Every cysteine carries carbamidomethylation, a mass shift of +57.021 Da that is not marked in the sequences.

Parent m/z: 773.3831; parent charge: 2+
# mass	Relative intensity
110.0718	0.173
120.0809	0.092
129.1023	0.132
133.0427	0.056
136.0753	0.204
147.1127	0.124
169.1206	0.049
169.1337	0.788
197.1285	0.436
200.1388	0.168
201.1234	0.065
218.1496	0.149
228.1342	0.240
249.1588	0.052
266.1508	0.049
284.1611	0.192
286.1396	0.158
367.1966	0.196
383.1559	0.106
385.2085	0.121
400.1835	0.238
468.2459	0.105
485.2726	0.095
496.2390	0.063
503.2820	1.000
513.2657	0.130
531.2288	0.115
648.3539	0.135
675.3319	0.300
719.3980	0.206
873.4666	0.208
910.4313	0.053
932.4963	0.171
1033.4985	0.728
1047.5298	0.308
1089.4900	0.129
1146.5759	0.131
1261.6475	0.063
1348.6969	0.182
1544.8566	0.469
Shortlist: {"GDINICVVGDPSTAK": "99%"}
Modified residues: only the fixed ones | Monoisotopic mass: 1544.7505 Da | Precursor mass error: +0.8 ppm | Protein match: DNA replication licensing factor MCM6 (NEMVEDRAFT_v1g192492, A7SQR1) | Protein positions: 382-396 | Observed mass: 1544.752 Da | Order not shown by the fragments: G1-I3, G9-D10, P11-T13
Explained peaks:
| m/z | ion |
|---|---|
| 147.1127 | y1+ |
| 218.1496 | y2+ |
| 503.2820 | y5+ |
| 675.3319 | y7+ |
| 873.4666 | y9+ |
| 1033.4985 | y10+ |
| 1146.5759 | y11+ |
| 286.1396 | b3+ |
| 400.1835 | b4+ |
| 513.2657 | b5+ |
| 129.1023 | y1-H2O+ |
| 200.1388 | y2-H2O+ |
| 201.1234 | y2-NH3+ |
| 485.2726 | y5-H2O+ |
| 383.1559 | b4-NH3+ |
| 496.2390 | b5-NH3+ |
| 228.1342 | internal IN |
| 133.0427 | C(cam) immonium |

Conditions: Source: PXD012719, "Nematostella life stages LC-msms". This sample is of Nematostella vectensis origin. The proteins underwent trypsin digestion. Spectra from Q Exactive. Multiply charged fragments may be listed at their singly charged m/z, since the data were charge-deconvoluted.